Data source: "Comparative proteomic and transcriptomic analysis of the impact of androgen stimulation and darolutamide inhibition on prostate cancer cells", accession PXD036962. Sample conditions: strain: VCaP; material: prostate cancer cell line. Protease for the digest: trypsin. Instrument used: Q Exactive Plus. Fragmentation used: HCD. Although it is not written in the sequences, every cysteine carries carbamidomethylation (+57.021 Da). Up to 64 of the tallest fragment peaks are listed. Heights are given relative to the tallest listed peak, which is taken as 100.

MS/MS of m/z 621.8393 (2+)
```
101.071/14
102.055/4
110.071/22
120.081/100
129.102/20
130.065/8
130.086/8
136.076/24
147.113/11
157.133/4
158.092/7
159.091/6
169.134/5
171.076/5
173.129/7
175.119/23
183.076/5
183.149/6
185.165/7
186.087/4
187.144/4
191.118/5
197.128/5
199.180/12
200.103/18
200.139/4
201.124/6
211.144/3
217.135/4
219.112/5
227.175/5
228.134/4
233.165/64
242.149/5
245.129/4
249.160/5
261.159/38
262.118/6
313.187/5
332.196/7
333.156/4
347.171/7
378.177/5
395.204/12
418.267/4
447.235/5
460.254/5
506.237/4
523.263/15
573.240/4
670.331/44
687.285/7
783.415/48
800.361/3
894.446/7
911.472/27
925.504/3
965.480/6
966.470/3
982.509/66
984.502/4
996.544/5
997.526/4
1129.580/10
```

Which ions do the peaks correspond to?
- 101.071: imm(Q)
- 120.081: imm(F)
- 136.076: imm(Y)
- 158.092: y1-17
- 175.119: y1
- 186.087: internal-QG
- 191.118: internal-FA-28
- 200.103: internal-AQ
- 219.112: internal-FA
- 233.165: a2
- 242.149: internal-QL
- 261.159: b2
- 313.187: internal-AQL
- 332.196: b3
- 333.156: internal-FQG
- 347.171: internal-FAQ
- 378.177: y3-17
- 395.204: y3
- 460.254: b4
- 506.237: y4-17
- 523.263: y4
- 670.331: y5
- 783.415: y6
- 894.446: y7-17
- 911.472: y7
- 965.480: y8-17
- 982.509: y8
- 1129.580: y9

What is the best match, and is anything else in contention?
{"LFAQLFQGYR": "99%"}
Probable second peptide in the scan: SNAHYNLQNAFNLAEQHLGLTK/4 at m/z 621.57, with y1 147.113, y4 418.267, b5 573.240, b6 687.285, y8 925.504, y9 996.544